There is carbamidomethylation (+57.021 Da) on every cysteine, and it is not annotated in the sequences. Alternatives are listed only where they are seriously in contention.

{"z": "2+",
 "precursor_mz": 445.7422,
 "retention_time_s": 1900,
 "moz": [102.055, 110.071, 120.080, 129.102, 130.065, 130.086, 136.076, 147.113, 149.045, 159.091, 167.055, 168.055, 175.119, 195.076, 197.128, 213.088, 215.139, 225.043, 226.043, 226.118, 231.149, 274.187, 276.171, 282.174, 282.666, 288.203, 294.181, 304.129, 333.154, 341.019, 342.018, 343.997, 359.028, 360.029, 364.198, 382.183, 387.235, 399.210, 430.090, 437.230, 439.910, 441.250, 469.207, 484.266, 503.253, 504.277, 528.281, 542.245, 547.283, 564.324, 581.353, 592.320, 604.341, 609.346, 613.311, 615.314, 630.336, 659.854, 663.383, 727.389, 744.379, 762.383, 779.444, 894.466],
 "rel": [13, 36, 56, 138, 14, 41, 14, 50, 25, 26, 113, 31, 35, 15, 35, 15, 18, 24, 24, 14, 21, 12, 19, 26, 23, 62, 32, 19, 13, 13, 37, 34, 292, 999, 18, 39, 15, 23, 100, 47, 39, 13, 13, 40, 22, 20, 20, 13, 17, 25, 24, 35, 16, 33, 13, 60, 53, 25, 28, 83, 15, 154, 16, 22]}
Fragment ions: y1 at 147.113, y2 at 294.181, y3 at 441.250, y4 at 528.281, y5 at 615.314, y6 at 762.383, b2 at 276.171, b6 at 744.379, y1-H2O at 129.102, y1-NH3 at 130.086, parent-NH3(2+) at 437.230, imm. F at 120.080
Matches: {"KFSSFFK": 0.90}
Mods: none
Elemental formula: C45H63N9O10
Mass error: +0.1 ppm
Intensity explained: 19%
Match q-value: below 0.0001
Measured neutral mass: 889.470 Da
Stretches of unproven order: none

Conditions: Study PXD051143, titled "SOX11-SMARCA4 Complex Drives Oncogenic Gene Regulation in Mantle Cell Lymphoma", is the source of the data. The sample analysed here came from Homo sapiens. Conditions of this sample: strain: JVM2; material: nuclear protein extract; genotype: BioID2 only (control); treatment: doxycycline 0.1 ug/mL and biotin 50 uM; time: 24 h; extract: streptavidin pull-down of biotinylated proteins. Protease for the digest: trypsin. Setup: Orbitrap Fusion Lumos, HCD.